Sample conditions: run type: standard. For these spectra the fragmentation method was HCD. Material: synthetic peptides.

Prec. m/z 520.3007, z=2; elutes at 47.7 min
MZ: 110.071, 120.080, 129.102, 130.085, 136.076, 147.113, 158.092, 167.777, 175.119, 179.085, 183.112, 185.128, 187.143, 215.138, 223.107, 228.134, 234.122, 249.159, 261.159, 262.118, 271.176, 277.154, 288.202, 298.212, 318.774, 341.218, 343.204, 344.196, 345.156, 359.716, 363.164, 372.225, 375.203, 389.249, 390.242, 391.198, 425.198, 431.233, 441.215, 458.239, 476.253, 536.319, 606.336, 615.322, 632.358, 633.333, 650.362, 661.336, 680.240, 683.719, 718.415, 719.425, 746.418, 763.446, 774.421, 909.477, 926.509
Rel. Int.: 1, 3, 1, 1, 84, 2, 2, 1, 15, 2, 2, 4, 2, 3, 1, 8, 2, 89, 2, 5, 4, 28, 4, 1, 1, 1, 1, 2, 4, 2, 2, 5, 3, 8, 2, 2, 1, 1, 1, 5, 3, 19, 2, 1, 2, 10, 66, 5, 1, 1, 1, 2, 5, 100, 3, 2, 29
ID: LYINFTLR
Confidence: confident, 99%
Alternatives: none
Modifications: none
Monoisotopic mass: 1038.5862 Da
Mass error: +0.6 ppm
Share of listed intensity explained: 91%
Bond coverage: 7 of 7
Residues the ladder does not order: none
Fragment assignments:
120.08: imm. F
136.08: imm. Y
158.09: y1-NH3
175.12: y1
187.14: int(TL-CO)
215.14: int(TL)
228.13: int(IN)
234.12: int(NF-CO)
249.16: a2
262.12: int(NF)
271.18: y2-NH3
277.15: b2
288.20: y2
345.16: int(NFT-H2O)
363.16: int(NFT)
372.23: b3-H2O
375.20: int(INF)
389.25: y3
390.24: b3
391.20: int(YIN)
476.25: int(INFT)
536.32: y4
633.33: b5-H2O
650.36: y5
746.42: y6-NH3
763.45: y6
909.48: y7-NH3
926.51: y7